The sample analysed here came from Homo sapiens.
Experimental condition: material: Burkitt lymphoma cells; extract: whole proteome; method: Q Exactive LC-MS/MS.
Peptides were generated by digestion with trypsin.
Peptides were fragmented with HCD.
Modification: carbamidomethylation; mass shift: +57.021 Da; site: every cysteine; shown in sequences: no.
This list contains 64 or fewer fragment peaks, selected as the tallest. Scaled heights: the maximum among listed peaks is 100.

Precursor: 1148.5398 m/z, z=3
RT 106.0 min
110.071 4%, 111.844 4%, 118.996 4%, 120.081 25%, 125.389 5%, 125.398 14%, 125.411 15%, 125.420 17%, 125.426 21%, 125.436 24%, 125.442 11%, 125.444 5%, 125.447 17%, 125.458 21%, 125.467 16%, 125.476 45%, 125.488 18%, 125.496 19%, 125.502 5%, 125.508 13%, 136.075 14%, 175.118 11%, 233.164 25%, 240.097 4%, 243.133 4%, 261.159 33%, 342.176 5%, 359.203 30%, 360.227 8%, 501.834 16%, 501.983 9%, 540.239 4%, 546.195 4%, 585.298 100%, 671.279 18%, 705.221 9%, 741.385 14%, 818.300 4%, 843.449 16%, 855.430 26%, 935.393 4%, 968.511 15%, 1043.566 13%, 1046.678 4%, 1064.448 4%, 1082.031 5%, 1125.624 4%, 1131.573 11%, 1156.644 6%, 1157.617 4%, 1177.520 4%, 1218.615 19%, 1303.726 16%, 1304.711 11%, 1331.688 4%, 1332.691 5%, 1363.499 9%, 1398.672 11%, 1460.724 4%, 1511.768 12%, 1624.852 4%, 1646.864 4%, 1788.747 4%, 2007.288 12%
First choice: FLVPDMMDDICQEQFLELSYLNGVPEPSR via the M+1 peak
How sure: 90%
Modifications: only the fixed ones
Chemical formula: C152H232N36O49S3
Bond coverage: 14 of 28
Protein match: KH domain-containing, RNA-binding, signal transduction-associated protein 1 (KHDRBS1, Q07666)
Location: 254-282
Species: Homo sapiens
Assignments:
m/z 120.081: F immonium
m/z 136.075: Y immonium
m/z 175.118: y(1)+
m/z 233.164: a(2)+
m/z 243.133: internal LE
m/z 261.159: b(2)+
m/z 342.176: y(3)-NH3+
m/z 359.203: y(3)+
m/z 360.227: b(3)+
m/z 546.195: internal CQEQ
m/z 585.298: y(5)+
m/z 705.221: internal PDMMDD
m/z 741.385: y(7)+
m/z 855.430: y(8)+
m/z 968.511: y(9)+
m/z 1064.448: b(9)+
m/z 1131.573: y(10)+
m/z 1177.520: b(10)+
m/z 1218.615: y(11)+
m/z 1331.688: y(12)+
m/z 1332.691: y(12)+ iso1
m/z 1460.724: y(13)+